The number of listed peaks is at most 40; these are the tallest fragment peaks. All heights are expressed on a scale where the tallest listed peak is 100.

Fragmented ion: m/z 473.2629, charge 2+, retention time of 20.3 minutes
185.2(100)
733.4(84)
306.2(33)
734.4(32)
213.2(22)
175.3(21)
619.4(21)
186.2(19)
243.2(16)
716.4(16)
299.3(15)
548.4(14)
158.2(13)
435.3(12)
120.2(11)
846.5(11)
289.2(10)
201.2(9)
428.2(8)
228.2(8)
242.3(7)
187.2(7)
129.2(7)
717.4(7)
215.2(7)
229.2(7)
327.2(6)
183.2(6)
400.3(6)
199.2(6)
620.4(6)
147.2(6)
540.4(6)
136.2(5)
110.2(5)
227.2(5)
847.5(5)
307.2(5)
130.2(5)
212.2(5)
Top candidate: VINALEMR
Estimated confidence: near certain, 99%
Modified residues: none; Molecular formula: C40H72N12O12S; Monoisotopic mass: 944.5113 Da; Explained intensity: 72%; Bonds covered: 7 of 7; Protein: Hexamerin 70c (Hex70c, A0A8U1C2Y4); Neutral mass: 944.511 Da; Peptide ends: one end was not made by the enzyme
Fragment matches:
mz,ion
185.2,a2
733.4,y6
306.2,y2
734.4,y6+i
213.2,b2
175.3,y1
619.4,y5
716.4,y6-NH3
299.3,a3
548.4,y4
158.2,y1-NH3
435.3,y3
846.5,y7
289.2,y2-NH3
717.4,y6-NH3+i
327.2,b3
620.4,y5+i
847.5,y7+i

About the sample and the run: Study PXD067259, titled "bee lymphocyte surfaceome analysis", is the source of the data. Organism: Apis mellifera. Sample details: material: hemocytes; extract: cell-surface tryptic shaving peptides. The peptides result from digestion with trypsin. These are HCD spectra acquired on Orbitrap Exploris 240. The fragment scans are low resolution (about ±0.5 m/z).